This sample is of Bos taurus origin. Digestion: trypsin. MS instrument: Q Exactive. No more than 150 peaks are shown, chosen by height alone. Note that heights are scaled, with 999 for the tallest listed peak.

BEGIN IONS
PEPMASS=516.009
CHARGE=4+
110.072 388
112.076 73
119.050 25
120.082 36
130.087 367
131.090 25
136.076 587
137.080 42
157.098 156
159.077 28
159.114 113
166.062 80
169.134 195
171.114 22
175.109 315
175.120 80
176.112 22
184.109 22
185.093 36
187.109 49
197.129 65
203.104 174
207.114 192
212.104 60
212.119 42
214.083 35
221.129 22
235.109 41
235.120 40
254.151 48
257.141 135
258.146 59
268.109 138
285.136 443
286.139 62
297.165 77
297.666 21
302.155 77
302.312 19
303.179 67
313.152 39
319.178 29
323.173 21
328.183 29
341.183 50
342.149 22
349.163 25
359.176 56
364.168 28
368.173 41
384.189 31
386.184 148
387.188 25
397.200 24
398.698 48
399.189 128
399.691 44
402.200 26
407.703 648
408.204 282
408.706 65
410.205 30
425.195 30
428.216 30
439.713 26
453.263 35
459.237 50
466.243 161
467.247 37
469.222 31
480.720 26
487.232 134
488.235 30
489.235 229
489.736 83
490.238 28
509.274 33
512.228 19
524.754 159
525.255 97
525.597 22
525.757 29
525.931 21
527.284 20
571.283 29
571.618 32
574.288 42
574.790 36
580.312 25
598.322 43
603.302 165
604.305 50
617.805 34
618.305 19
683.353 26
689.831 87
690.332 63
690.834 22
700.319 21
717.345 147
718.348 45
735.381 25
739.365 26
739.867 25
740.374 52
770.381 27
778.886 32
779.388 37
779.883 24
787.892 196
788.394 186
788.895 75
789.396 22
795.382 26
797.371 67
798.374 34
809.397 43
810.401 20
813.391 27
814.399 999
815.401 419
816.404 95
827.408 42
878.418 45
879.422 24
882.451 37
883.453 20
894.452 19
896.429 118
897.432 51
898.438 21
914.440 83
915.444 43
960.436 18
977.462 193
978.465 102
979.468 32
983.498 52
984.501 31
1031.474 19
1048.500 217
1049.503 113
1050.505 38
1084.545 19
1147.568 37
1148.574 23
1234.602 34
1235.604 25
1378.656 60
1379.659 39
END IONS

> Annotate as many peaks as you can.
110.072: imm H; 120.082: imm F; 136.076: imm Y; 137.080: imm Y iso1; 157.098: internal VG; 159.114: internal SV-CO; 169.134: internal PV-CO; 171.114: internal VA; 175.109: a2; 175.120: y1; 176.112: a2 iso1; 184.109: internal PN-CO; 185.093: b2-H2O; 187.109: internal SV; 197.129: internal PV; 203.104: b2; 207.114: internal AY-CO; 212.104: internal PN; 235.109: internal AY; 235.120: internal HP; 254.151: internal PVG; 257.141: internal FH-CO; 258.146: internal SVA; 285.136: internal FH; 286.139: internal FH iso1; 302.155: y4 2+; 303.179: y2; 341.183: internal PVGS; 349.163: internal PNH; 359.176: y5 2+; 368.173: internal TFH-H2O; 386.184: internal TFH; 387.188: internal TFH iso1; 399.189: y6-NH3 2+; 399.691: y6-NH3 2+ iso1; 407.703: y6 2+; 408.204: y6 2+ iso1; 408.706: y6 2+ iso2; 428.216: internal PVGSS; 459.237: a4; 466.243: y3; 467.247: y3 iso1; 469.222: b4-H2O; 480.720: y7-NH3 2+; 487.232: b4; 488.235: b4 iso1; 489.235: y7 2+; 489.736: y7 2+ iso1; 490.238: y7 2+ iso2; 512.228: internal YPNH; 524.754: y8 2+; 525.255: y8 2+ iso1; 525.597: y14 3+; 525.757: y8 2+ iso2; 525.931: y14 3+ iso1; 527.284: internal PVGSSV; 571.283: y15 3+; 571.618: y15 3+ iso1; 574.288: y9 2+; 574.790: y9 2+ iso1; 603.302: y4; 604.305: y4 iso1; 617.805: y10 2+; 618.305: y10 2+ iso1; 683.353: b6; 689.831: y12 2+; 690.332: y12 2+ iso1; 690.834: y12 2+ iso2; 700.319: y5-NH3; 717.345: y5; 718.348: y5 iso1; 739.365: y13 2+; 739.867: y13 2+ iso1; 740.374: b7; 778.886: y14-H2O 2+; 779.388: y14-H2O 2+ iso1; 779.883: y14-H2O 2+ iso2; 787.892: y14 2+; 788.394: y14 2+ iso1; 788.895: y14 2+ iso2; 789.396: y14 2+ iso3; 797.371: y6-NH3; 798.374: y6-NH3 iso1; 809.397: b8-H2O; 810.401: b8-H2O iso1; 814.399: y6; 815.401: y6 iso1; 816.404: y6 iso2; 827.408: b8; 896.429: b9-H2O; 897.432: b9-H2O iso1; 898.438: b9-H2O iso2; 914.440: b9; 915.444: b9 iso1; 960.436: y7-NH3; 977.462: y7; 978.465: y7 iso1; 979.468: y7 iso2; 1031.474: y8-NH3; 1048.500: y8; 1049.503: y8 iso1; 1050.505: y8 iso2; 1084.545: b11; 1147.568: y9; 1148.574: y9 iso1; 1234.602: y10; 1235.604: y10 iso1; 1378.656: y12; 1379.659: y12 iso1

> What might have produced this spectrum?
TTFHPVGSSVAYPNHYQR, probability 99%

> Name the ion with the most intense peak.
m/z 814.399 is labelled y6, which refers to the last 6 residues (PNHYQR), charge 1+.

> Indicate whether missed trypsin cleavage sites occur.
Zero missed sites.

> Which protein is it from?
Zona pellucida sperm-binding protein 2 (ZP2, Q9BH10), residues 570 to 587.

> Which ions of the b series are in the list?
b2, b4, b6, b7, b8, b9 and b11.